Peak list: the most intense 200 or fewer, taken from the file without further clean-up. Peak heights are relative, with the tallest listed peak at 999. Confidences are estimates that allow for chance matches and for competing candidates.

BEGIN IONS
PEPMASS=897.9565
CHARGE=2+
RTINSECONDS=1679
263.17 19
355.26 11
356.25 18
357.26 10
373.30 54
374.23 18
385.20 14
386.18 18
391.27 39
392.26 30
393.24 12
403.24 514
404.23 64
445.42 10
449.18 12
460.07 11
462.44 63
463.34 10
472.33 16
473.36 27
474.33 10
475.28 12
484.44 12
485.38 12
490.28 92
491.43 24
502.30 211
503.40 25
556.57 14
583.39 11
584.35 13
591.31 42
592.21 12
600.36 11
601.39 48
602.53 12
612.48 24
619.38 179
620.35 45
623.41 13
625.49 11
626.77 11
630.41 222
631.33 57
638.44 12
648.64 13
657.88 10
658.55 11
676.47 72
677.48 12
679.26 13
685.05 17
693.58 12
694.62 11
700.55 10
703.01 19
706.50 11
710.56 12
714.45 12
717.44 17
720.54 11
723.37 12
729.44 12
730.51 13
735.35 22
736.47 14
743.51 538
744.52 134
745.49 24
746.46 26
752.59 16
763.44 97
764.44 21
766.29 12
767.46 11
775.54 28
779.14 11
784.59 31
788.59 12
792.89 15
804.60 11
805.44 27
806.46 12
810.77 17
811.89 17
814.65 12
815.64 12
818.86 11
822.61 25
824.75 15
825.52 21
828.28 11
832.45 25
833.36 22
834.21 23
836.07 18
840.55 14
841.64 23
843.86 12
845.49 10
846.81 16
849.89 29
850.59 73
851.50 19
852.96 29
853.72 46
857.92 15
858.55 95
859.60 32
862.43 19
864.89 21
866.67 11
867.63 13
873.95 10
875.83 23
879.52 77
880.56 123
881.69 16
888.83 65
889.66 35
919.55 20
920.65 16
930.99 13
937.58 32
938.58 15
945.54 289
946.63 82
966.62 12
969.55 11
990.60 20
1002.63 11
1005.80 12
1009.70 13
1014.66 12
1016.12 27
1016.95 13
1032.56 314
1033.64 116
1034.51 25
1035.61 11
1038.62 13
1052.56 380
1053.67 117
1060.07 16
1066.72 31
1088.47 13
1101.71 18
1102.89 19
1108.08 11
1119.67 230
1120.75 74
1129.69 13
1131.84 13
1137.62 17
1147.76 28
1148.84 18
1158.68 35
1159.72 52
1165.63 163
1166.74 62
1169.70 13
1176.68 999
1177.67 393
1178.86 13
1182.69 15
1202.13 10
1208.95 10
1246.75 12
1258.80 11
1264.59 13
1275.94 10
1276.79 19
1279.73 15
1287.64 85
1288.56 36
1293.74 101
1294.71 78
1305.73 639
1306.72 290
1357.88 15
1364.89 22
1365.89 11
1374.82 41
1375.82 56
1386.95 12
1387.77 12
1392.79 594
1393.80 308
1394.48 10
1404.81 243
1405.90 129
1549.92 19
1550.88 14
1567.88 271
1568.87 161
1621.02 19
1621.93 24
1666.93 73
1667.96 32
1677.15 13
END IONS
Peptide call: KVYVEGSSSDIQVPMR
Probability: 99%
Modified residues: none | Calculated monoisotopic mass: 1793.8982 Da | Intensity explained: 80% | From protein: Phosphomethylpyrimidine synthase (thiC, P45740) | Taxon: Bacillus subtilis | Order taken from the database: P14-R16
Fragment matches:
373.30	b(3)-H2O
374.23	b(3)-H2O M+1
391.27	b(3)
403.24	y(3)
404.23	y(3) M+1
462.44	a(4)
490.28	b(4)
491.43	b(4) M+1
502.30	y(4)
503.40	y(4) M+1
601.39	b(5)-H2O
602.53	b(5)-H2O M+1
612.48	y(5)-H2O
619.38	b(5)
620.35	b(5) M+1
630.41	y(5)
631.33	y(5) M+1
676.47	b(6)
677.48	b(6) M+1
743.51	y(6)
744.52	y(6) M+1
746.46	b(7)-NH3
763.44	b(7)
764.44	b(7) M+1
784.59	y(14)++
832.45	b(8)-H2O
850.59	b(8)
851.50	b(8) M+1
858.55	y(7)
859.60	y(7) M+1
937.58	b(9)
938.58	b(9) M+1
945.54	y(8)
946.63	y(8) M+1
1032.56	y(9)
1033.64	y(9) M+1
1052.56	b(10)
1053.67	b(10) M+1
1119.67	y(10)
1120.75	y(10) M+1
1147.76	b(11)-H2O
1148.84	b(11)-H2O M+1
1158.68	y(11)-H2O
1159.72	y(11)-NH3
1165.63	b(11)
1166.74	b(11) M+1
1176.68	y(11)
1177.67	y(11) M+1
1287.64	y(12)-H2O
1293.74	b(12)
1294.71	b(12) M+1
1305.73	y(12)
1306.72	y(12) M+1
1374.82	b(13)-H2O
1375.82	b(13)-NH3
1392.79	b(13)
1393.80	b(13) M+1
1404.81	y(13)
1405.90	y(13) M+1
1567.88	y(14)
1568.87	y(14) M+1
1666.93	y(15)
1667.96	y(15) M+1

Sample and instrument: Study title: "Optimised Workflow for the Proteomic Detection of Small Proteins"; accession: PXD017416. Sample source (organism): Bacillus subtilis subsp. subtilis str. 168. The sample: strain: 168 trp+; material: cells (intracellular proteins); extract: Arg-C digest; method: LTQ Orbitrap Elite, CID. Fragmentation: CID. Fragment m/z values are accurate only to about 0.5.